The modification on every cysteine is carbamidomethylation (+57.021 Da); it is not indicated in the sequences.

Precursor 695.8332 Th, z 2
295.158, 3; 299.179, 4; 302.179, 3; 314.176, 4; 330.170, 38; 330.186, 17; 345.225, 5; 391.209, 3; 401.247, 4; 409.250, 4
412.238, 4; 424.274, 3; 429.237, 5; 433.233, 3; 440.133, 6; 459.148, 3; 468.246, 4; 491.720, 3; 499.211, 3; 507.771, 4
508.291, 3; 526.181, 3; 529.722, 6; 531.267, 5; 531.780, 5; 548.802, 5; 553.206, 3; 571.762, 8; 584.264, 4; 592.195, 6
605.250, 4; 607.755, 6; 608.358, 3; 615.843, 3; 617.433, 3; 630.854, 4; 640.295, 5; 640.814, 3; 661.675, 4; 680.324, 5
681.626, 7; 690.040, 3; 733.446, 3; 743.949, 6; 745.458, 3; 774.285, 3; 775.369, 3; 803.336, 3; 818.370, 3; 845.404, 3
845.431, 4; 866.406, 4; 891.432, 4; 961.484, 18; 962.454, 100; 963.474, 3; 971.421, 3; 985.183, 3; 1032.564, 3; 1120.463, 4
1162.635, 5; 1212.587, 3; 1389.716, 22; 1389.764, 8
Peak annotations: 345.225 = y3 | 962.454 = y9 | 330.170 = b3 | 429.237 = b4 | 971.421 = b9-H2O
Rank 1: TVEVPESCSGVAR - 55%
Precursor neutral mass: 1389.652 Da

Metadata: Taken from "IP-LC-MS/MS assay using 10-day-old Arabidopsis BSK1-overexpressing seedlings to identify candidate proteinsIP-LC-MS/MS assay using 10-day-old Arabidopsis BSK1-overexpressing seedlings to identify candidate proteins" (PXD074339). Species: Arabidopsis thaliana. Sample conditions: material: seedlings; time: 10 days; extract: anti-GFP immunoprecipitation. Digest: trypsin. Peptides were fragmented with CID and the spectra were recorded on timsTOF Pro.